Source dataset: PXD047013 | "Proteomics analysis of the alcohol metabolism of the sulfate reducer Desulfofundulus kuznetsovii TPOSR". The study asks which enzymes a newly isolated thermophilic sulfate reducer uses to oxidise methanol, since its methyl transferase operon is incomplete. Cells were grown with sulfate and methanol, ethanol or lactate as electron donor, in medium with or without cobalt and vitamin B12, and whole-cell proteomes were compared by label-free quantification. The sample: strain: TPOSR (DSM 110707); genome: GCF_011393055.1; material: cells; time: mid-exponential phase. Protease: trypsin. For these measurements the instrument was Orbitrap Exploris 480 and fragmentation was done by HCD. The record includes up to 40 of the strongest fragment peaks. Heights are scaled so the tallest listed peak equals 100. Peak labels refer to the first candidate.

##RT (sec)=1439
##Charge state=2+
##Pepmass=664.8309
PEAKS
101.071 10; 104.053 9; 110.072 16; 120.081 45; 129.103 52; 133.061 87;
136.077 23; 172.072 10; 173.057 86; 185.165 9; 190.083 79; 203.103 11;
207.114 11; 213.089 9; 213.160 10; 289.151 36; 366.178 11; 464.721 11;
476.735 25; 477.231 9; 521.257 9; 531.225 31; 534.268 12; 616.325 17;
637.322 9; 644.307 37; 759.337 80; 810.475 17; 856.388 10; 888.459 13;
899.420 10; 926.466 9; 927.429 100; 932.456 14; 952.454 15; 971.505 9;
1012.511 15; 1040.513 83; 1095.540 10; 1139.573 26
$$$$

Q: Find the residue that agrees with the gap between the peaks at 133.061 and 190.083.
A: Gap 57.022: glycine (G), residue mass 57.021.

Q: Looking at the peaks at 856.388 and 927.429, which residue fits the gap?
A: The distance between the peaks is 71.041, which fits the residue mass of alanine (A), 71.037.

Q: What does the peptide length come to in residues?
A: Residue count: 12.

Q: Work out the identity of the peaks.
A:
y1 +N 133.061
y2 +G 190.083
y3 +V 289.151
b4 531.225
b5 +I 644.307
b6 +D 759.337
b7 +P 856.388
b8 +A 927.429
b9 +L 1040.513
b10 +V 1139.573
y2-H2O 172.072
y2-NH3 173.057
a9 1012.511
int(LV-CO) 185.165
int(DP) 213.089
int(LV) 213.160
int(HID) 366.178
immonium H 110.072
immonium Y 136.077

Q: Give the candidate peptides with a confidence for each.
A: TYEHIDPALVGN
Posterior probability: 0.99

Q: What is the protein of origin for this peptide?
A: Citramalate synthase (GFC01_03200, A0A6N7IMX6, Desulfofundulus thermobenzoicus), residues 312 to 323 (shared; other genes: 1).